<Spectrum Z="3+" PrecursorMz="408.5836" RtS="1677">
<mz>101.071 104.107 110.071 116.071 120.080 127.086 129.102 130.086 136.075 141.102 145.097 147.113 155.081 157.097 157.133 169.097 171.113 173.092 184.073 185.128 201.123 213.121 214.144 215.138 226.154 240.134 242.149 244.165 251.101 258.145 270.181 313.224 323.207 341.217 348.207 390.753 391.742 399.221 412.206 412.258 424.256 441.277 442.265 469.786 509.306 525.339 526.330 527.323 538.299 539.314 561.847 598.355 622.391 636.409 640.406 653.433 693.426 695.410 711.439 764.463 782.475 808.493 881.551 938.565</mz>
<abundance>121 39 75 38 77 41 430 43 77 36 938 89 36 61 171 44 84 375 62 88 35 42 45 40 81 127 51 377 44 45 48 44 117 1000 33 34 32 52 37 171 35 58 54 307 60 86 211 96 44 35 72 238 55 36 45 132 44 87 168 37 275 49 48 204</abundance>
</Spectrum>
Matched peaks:
y1 147.113
y2 244.165
y3 341.217
y3(2+) 171.113
y4 412.258
y5 525.339
y6 653.433
y7 782.475
y7(2+) 391.742
y8 881.551
y8(2+) 441.277
y9 938.565
y9(2+) 469.786
y10(2+) 526.330
y11(2+) 561.847
b2 173.092
b5 442.265
b11(2+) 539.314
y1-H2O 129.102
y1-NH3 130.086
y2-H2O 226.154
y3-H2O 323.207
y6-NH3 636.409
y7-H2O 764.463
b2-H2O 155.081
b5-H2O 424.256
a2 145.097
internal AP-CO 141.102
internal GV 157.097
internal AL-CO 157.133
internal AP 169.097
internal AL 185.128
internal EK-H2O 240.134
internal ALG 242.149
internal EK 258.145
internal LGV 270.181
internal KLA 313.224
internal LGVE 399.221
Call: TALGVEKLAPPK
Posterior probability: 99%
Chemical formula: C56H98N14O16
Calculated monoisotopic mass: 1222.7285 Da
Precursor error: +0.4 ppm
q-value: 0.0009
Protein's organism: Diaphorina citri
Measured neutral mass: 1222.729 Da
Residues whose order the peaks leave open: none

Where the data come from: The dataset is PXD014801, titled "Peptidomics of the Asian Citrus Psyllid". The origin of the sample is Diaphorina citri. The samples were not digested with a protease. The experiment used Orbitrap Fusion Lumos as its mass spectrometer.